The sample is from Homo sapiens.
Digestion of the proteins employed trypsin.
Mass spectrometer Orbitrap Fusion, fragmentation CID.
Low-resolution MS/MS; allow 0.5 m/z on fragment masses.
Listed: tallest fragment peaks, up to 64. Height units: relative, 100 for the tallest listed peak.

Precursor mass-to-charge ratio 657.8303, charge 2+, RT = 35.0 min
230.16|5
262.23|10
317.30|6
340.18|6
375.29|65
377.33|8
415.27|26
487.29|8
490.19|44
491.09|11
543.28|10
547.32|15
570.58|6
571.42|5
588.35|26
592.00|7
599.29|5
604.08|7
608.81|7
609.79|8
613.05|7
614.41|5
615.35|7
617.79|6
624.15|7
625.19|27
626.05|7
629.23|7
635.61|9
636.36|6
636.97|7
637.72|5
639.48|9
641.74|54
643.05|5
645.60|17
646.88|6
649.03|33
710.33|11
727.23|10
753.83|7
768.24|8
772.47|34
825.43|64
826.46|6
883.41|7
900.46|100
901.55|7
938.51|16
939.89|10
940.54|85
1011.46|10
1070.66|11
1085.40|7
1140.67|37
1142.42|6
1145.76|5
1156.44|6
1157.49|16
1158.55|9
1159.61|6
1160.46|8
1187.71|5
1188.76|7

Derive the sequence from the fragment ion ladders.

Precursor at m/z 657.8303 and 2+, hence neutral mass 1313.646 Da.

The y series is read from the C-terminus and starts from water plus a proton (19.018):
y? 375.29: +356.27 = a gap, left open
y? 490.19: +114.90 = D
y? 768.24: +278.05 = a gap that fits D + Y, or F + M, or M + M(+15.99) (order open)
y? 938.51: +170.27 = a gap that fits A + V, or G + L/I (order open)
From the final y ion to the whole peptide (MH+): 376.14 = F with the terminal +229.16

b series (read from the N-terminus; start 1.007, a proton):
b1 377.33: +376.32 = F with the terminal +229.16
b? 547.32: +169.99 = a gap that fits A + V, or G + L/I (order open)
b? 710.33: +163.01 = Y
b? 825.43: +115.10 = D
b? 940.54: +115.11 = D
b? 1011.46: +70.92 = A
b? 1140.67: +129.21 = E
Delta mass, final b ion to full peptide (MH+ minus water): 155.97 = R

What the steps support is (+229.16)-F[gap 169.99]YDDAER; they leave the rest open.

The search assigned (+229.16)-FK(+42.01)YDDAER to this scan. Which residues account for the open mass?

169.99 Da is K(+42.01), whose residues add up to 170.106.
Total: 1313.645 Da calculated, 1313.646 Da from the precursor.

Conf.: very high
Peak labels:
375.29: y3
377.33: b1
490.19: y4
491.09: y4 isotope
547.32: b2
588.35: y5-NH3
649.03: precursor-H2O++
710.33: b3
768.24: y6
825.43: b4
826.46: b4 isotope
938.51: y7
940.54: b5
1011.46: b6
1140.67: b7